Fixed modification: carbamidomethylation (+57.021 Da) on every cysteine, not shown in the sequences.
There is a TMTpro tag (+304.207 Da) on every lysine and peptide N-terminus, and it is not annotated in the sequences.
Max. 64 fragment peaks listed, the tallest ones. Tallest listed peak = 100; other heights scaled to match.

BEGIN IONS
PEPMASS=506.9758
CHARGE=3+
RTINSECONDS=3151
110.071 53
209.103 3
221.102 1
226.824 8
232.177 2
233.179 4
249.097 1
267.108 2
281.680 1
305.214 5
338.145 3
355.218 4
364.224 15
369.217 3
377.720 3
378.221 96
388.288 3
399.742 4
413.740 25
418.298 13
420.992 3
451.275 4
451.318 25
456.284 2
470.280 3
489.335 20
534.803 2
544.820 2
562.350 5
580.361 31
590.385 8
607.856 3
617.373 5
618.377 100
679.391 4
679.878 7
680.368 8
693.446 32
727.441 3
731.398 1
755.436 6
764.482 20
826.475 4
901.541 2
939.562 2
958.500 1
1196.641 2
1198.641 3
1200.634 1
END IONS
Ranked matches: {"LAEHALEK": "secure, 99%"}
Modified residues: only the fixed ones; Chemical formula: C56[13C]14H117N13[15N]4O19; Backbone bonds with an ion: 7 of 7; Stretches of unproven order: none
Peak labels:
Imm-H	110.071
int(HA)	209.103
int(EH-H2O)	249.097
int(EH)	267.108
y2-H2O(2+)	281.680
tag ion	305.214
int(AEH)	338.145
b4-H2O(2+)	369.217
b4(2+)	378.221
b5(2+)	413.740
b1	418.298
y5(2+)	451.275
y1	451.318
b6(2+)	470.280
b2	489.335
b7(2+)	534.803
y2-H2O	562.350
y2	580.361
a3	590.385
b3	618.377
y3	693.446
a4	727.441
b4	755.436
y4	764.482
b5	826.475
y5	901.541
b6	939.562

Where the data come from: The digest was prepared with trypsin. Instrument: Orbitrap Fusion Lumos.